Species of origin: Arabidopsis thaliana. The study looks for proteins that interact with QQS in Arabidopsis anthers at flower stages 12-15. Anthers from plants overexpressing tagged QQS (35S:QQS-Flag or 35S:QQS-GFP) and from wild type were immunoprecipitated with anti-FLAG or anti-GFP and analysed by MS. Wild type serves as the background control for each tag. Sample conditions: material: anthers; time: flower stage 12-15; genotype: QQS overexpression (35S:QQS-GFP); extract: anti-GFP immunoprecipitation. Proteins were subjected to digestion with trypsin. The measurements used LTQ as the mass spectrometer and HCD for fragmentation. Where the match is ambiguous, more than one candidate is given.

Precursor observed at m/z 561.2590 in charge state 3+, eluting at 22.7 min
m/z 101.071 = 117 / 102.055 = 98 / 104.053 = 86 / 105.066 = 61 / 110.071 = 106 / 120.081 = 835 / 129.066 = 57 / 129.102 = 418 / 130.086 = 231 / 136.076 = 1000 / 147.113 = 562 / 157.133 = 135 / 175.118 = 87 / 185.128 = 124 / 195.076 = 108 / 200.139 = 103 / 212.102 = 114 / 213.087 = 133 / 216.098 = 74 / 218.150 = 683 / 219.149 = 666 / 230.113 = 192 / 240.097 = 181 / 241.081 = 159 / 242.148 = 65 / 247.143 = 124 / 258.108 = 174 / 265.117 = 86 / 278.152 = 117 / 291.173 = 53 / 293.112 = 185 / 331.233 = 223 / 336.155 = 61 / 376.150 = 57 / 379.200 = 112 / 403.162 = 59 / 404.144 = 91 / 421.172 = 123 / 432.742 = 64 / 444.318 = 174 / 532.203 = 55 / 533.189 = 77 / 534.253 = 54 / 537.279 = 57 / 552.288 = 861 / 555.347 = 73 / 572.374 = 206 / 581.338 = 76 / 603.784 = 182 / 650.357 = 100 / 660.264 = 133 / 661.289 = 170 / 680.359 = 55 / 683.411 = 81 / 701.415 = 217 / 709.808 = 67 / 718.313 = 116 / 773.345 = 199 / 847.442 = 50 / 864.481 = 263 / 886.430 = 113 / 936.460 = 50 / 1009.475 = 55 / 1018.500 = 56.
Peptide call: VFNN[Deamidated]GMSNHSTITMK
Reliability: high
Elemental formula: C70H112N20O24S2 | Calculated mass: 1680.7600 Da | Precursor mass error: -2.9 ppm | Bond coverage: 8 of 14 | Order taken from the database: V1-F2, G5-M6, S7-H9, S10-I12
Assignments:
m/z 101.071 = 117 ? / 102.055 = 98 ? / 104.053 = 86 Imm-M / 105.066 = 61 ? / 110.071 = 106 Imm-H / 120.081 = 835 Imm-F / 129.066 = 57 ? / 129.102 = 418 y1-H2O / 130.086 = 231 y1-NH3 / 136.076 = 1000 ? / 147.113 = 562 y1 / 157.133 = 135 ? / 175.118 = 87 ? / 185.128 = 124 ? / 195.076 = 108 ? / 200.139 = 103 ? / 212.102 = 114 ? / 213.087 = 133 ? / 216.098 = 74 ? / 218.150 = 683 ? / 219.149 = 666 a2 / 230.113 = 192 ? / 240.097 = 181 ? / 241.081 = 159 ? / 242.148 = 65 ? / 247.143 = 124 b2 / 258.108 = 174 ? / 265.117 = 86 ? / 278.152 = 117 y2 / 291.173 = 53 ? / 293.112 = 185 ? / 331.233 = 223 ? / 336.155 = 61 ? / 376.150 = 57 ? / 379.200 = 112 y3 / 403.162 = 59 ? / 404.144 = 91 ? / 421.172 = 123 ? / 432.742 = 64 ? / 444.318 = 174 ? / 532.203 = 55 ? / 533.189 = 77 ? / 534.253 = 54 ? / 537.279 = 57 ? / 552.288 = 861 ? / 555.347 = 73 ? / 572.374 = 206 ? / 581.338 = 76 ? / 603.784 = 182 y11++ / 650.357 = 100 ? / 660.264 = 133 ? / 661.289 = 170 y12++ / 680.359 = 55 y6 / 683.411 = 81 ? / 701.415 = 217 ? / 709.808 = 67 y13-NH3++ / 718.313 = 116 y13++ / 773.345 = 199 ? / 847.442 = 50 ? / 864.481 = 263 ? / 886.430 = 113 ? / 936.460 = 50 ? / 1009.475 = 55 ? / 1018.500 = 56 y9.